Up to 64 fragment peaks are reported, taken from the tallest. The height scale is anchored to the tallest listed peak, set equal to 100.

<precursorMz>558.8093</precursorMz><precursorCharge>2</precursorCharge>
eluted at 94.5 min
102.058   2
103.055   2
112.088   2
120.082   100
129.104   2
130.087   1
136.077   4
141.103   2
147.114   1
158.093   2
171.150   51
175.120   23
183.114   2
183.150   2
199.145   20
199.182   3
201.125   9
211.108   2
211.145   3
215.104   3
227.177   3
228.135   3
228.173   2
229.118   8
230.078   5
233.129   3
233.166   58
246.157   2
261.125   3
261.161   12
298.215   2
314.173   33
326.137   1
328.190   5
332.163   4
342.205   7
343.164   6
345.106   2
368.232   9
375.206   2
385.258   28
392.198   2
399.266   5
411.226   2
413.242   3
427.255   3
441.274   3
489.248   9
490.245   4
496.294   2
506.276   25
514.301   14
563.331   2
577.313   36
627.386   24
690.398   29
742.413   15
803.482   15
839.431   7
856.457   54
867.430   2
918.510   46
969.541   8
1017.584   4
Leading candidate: FLNDLEPLR (prob. 99%)
Modifications: none | Calculated mass: 1115.5975 Da | Precursor mass error: +5.9 ppm | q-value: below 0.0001 | Protein match: Small ribosomal subunit protein mS41 (FYV4, Q5A8X7) | Residues: 113-121 | Organism: Candida albicans | Observed mass: 1115.604 Da | Residues whose order the peaks leave open: P7-L8
Peak assignments: 112.088 Imm-R-NH3 | 120.082 Imm-F | 158.093 y_1-NH3 | 175.120 y_1 | 183.150 int PL-CO | 201.125 int DL-CO | 211.145 int PL | 228.135 int LN | 229.118 int DL | 230.078 int ND | 233.166 a_2 | 261.161 b_2 | 343.164 int LND | 368.232 y_3-NH3 | 375.206 b_3 | 385.258 y_3 | 496.294 y_4-H2O | 514.301 y_4 | 627.386 y_5 | 742.413 y_6 | 839.431 y_7-NH3 | 856.457 y_7 | 969.541 y_8

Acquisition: The sample was prepared from Candida albicans. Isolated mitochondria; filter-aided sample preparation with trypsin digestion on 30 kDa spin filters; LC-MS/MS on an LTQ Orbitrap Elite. Conditions of this sample: material: isolated mitochondria; extract: FASP trypsin digest. The proteins underwent trypsin digestion. MS2 spectra: HCD, acquired on LTQ Orbitrap Elite.